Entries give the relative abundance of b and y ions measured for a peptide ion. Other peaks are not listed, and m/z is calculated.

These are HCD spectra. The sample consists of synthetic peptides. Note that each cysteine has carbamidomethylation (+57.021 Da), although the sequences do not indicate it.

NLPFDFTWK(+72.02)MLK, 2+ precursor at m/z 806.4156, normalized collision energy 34
147.1128	34	y1
228.1343	31	b2
260.1969	25	y2
325.1870	19	b3
391.2374	39	y3
591.3535	64	y4
692.8521	20	y10++
777.4327	57	y5
878.4804	51	y6
1025.5488	54	y7
1140.5758	100	y8
1287.6442	65	y9
1384.6970	59	y10

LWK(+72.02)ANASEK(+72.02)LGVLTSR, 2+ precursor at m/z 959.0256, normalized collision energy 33
175.1190	100	y1
262.1510	13	y2
300.1707	19	b2
363.1987	15	y3
476.2827	28	y4
500.2867	30	b3
571.3239	12	b4
632.3726	26	y6
945.5728	32	y8
1161.6473	30	y10
1232.6844	24	y11
1346.7274	23	y12
1417.7645	37	y13

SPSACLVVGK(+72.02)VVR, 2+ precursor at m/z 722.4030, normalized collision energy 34
175.1190	48	y1
185.0921	38	b2
272.1241	28	b3
274.1874	6	y2
343.1612	16	b4
373.2558	6	y3
573.3719	6	y4
630.3933	69	y5
729.4617	100	y6
828.5302	98	y7
941.6143	74	y8

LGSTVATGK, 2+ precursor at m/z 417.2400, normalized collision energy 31
147.1128	18	y1
171.1128	40	b2
204.1343	17	y2
258.1448	5	b3
288.6712	2	y6++
305.1819	19	y3
332.1872	4	y7++
376.2191	30	y4
475.2875	22	y5
576.3351	11	y6
663.3672	50	y7
687.3672	1	b8
720.3887	100	y8